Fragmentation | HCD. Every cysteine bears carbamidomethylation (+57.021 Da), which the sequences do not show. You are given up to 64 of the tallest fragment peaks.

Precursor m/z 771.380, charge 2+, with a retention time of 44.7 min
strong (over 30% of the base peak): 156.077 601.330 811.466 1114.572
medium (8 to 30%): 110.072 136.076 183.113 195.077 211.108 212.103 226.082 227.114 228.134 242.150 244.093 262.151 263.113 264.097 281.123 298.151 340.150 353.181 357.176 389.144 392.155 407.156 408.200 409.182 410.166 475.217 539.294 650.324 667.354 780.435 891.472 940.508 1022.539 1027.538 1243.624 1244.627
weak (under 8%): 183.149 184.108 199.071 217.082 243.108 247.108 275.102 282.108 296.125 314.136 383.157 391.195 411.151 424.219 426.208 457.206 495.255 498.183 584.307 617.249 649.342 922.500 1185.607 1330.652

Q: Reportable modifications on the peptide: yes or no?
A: Negative.

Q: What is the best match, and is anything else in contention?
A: NPSESSEPIPLESR (90%)

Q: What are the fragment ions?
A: 262.151 y2, 391.195 y3, 601.330 y5, 811.466 y7, 940.508 y8, 1027.538 y9, 1114.572 y10, 1243.624 y11, 1330.652 y12, 212.103 b2, 584.307 y5-NH3, 922.500 y8-H2O, 195.077 b2-NH3, 281.123 b3-H2O, 282.108 b3-NH3, 410.166 b4-H2O, 411.151 b4-NH3, 498.183 b5-NH3, 184.108 a2, 199.071 SE-H2O internal, 217.082 SE internal, 296.125 PSE-H2O internal, 314.136 PSE internal
Another precursor seems to contribute: LNEYNQLQLQAAH/2 at m/z 771.39, with 156.077 y1, 227.114 y2, 228.134 b2, 298.151 y3, 357.176 b3, 426.208 y4, 539.294 y5, 667.354 y6, 780.435 y7, 1022.539 y9, 1185.607 y10, 1244.627 b10